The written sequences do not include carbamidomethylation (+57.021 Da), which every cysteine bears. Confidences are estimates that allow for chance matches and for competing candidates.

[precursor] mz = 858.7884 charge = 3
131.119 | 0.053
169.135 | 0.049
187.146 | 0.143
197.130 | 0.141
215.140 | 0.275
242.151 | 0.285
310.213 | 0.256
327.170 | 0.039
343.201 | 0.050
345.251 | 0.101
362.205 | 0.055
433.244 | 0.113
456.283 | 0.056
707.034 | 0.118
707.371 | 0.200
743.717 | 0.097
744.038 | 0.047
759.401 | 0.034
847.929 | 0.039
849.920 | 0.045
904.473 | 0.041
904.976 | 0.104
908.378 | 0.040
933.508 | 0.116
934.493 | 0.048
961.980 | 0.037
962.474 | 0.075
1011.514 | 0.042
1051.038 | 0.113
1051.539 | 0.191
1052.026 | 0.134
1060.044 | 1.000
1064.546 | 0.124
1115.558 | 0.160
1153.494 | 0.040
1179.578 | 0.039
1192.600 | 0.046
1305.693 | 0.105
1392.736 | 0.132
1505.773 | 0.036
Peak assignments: y3+ +SQK 362.205, y4+ +A 433.244, y9+ 933.508, y10+ +M 1064.546, y11+ +Q 1192.600, y12+ +L 1305.693, y13+ +S 1392.736, y17++ 904.473, y18++ +D 961.980, y19++ +V 1011.514, y20++ +P 1060.044, b2+ +LT 215.140, b4+ +LQ 456.283, y20-H2O++ 1051.038, y21-NH3++ 1115.558, b2-H2O+ 197.130, b3-H2O+ 310.213, b10-H2O+ 1051.539, a2+ 187.146, LQ internal 242.151, TLQ internal 343.201, y18++ isotope 962.474
Suggested sequence: LTLQPVDNSTISLQMGTN[Deamidated]KVASQK (confidence 99%)
Molecular formula: C109H188N30O39S; Monoisotopic mass: 2573.3371 Da; Explained intensity: 74%; Bond coverage: 12 of 23; Protein: Calponin-3 (CNN3, Q15417); Location: 233-256; Protein's organism: Homo sapiens; Measured neutral mass: 2573.343 Da; Residues whose order the peaks leave open: L1-T2, L3-Q4, N8-I11, G16-V20, S22-K24

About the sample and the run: The biological material was derived from Homo sapiens. The peptides come from proteins digested with trypsin. Ion dissociation was performed by HCD.